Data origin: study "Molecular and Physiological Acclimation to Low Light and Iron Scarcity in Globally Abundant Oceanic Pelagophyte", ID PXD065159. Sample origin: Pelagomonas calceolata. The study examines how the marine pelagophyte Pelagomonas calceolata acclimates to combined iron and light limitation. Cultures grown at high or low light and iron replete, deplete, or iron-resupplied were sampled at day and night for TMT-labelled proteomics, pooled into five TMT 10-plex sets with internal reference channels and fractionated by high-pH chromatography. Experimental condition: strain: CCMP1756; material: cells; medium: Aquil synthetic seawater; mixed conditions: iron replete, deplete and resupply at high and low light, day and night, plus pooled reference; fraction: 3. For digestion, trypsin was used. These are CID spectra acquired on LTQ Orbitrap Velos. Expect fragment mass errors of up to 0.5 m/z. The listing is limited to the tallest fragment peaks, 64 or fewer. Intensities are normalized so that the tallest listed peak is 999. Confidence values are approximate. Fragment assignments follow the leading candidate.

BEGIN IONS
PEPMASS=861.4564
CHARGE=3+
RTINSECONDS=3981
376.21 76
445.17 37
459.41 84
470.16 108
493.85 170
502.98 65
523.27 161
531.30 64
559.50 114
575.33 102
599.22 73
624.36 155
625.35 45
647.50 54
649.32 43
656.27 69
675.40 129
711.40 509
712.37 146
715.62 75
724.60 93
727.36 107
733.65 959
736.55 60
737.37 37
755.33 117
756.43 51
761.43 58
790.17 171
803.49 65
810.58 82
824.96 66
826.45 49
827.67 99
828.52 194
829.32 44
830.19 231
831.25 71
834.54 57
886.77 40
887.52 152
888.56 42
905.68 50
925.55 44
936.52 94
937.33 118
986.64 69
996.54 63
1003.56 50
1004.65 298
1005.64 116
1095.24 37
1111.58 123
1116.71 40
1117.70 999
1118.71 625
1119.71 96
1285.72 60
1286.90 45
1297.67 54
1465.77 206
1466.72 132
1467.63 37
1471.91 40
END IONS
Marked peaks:
y1	376.21
y2	523.27
b9²⁺	559.50
b3	575.33
y3	624.36
y3 isotope	625.35
y9²⁺	649.32
y4	711.40
y4 isotope	712.37
y11-H2O²⁺	724.60
b12-H2O²⁺	727.36
y11²⁺	733.65
b12²⁺	736.55
b5	761.43
y12²⁺	790.17
y5	810.58
b16²⁺	936.52
b8-H2O	986.64
y7	996.54
y17²⁺ or b8	1004.65
y8	1111.58
b9	1117.70
b9 isotope	1118.71
b11	1285.72
b11 isotope	1286.90
y9	1297.67
y11	1465.77
y11 isotope	1466.72
b12	1471.91
Putative peptide: (tmt)-FVVGEGSVIPAWDEGVSTM(ox)K(tmt)
Posterior probability: 0.99
Elemental formula: C111[13C]8H186N24[15N]2O35S
Mass error: -1.2 ppm
Explained intensity: 67%
Bonds covered: 12 of 19
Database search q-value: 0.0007
Protein match: peptidylprolyl isomerase (PECAL_6P11200, A0A8J2T040)
Precursor neutral mass: 2581.347 Da